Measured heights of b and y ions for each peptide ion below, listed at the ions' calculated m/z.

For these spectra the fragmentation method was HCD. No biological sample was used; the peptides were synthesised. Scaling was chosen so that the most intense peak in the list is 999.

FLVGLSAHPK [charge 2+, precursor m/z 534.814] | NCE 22
147.113	210	y1
244.166	278	y2
261.160	999	b2
360.228	223	b3
381.224	48	y3
404.737	634	y8++
417.250	86	b4
452.262	88	y4
461.279	190	y9++
539.294	310	y5
652.378	102	y6
709.399	811	y7
808.468	953	y8
825.462	163	b8

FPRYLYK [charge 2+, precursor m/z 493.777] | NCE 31
147.113	774	y1
245.128	25	b2
282.650	10	b4++
310.176	382	y2
339.192	55	b5++
371.716	10	y5++
401.230	113	b3
420.242	535	y6++
423.260	18	y3
564.293	164	b4
586.324	37	y4
677.377	995	b5
742.425	100	y5
839.477	399	y6
840.440	999	b6

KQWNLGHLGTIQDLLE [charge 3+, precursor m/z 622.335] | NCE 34
148.060	823	y1
222.124	24	b3++
257.161	42	b2
261.145	490	y2
374.229	6	y3
432.727	39	b7++
443.240	28	b3
489.269	26	b8++
517.780	40	b9++
557.283	15	b4
568.304	219	b10++
569.809	4	y10++
624.846	172	b11++
670.367	28	b5
688.875	109	b12++
727.389	14	b6
730.398	10	y6
746.389	999	b13++
802.931	173	b14++
859.473	20	b15++
864.448	39	b7
977.532	33	b8
1034.553	10	b9
1135.601	7	b10

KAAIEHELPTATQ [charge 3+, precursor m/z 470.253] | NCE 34
147.076	999	y1
200.139	36	b2
248.124	167	y2
257.155	9	b5++
271.176	16	b3
325.685	51	b6++
390.206	216	b7++
446.748	237	b8++
495.274	43	b9++
513.303	45	b5
545.798	66	b10++
581.317	43	b11++
631.841	21	b12++
650.362	49	b6
779.405	118	b7
892.489	244	b8

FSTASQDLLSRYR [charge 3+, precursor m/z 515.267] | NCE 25
175.119	8	y1
235.108	127	b2
336.155	9	b3
347.703	4	y5++
404.245	46	y6++
407.193	5	b4
461.759	15	y7++
525.788	37	y8++
569.304	273	y9++
604.823	317	y10++
655.347	999	y11++
694.399	2	y5
698.863	584	y12++
737.310	2	b7
807.484	6	y6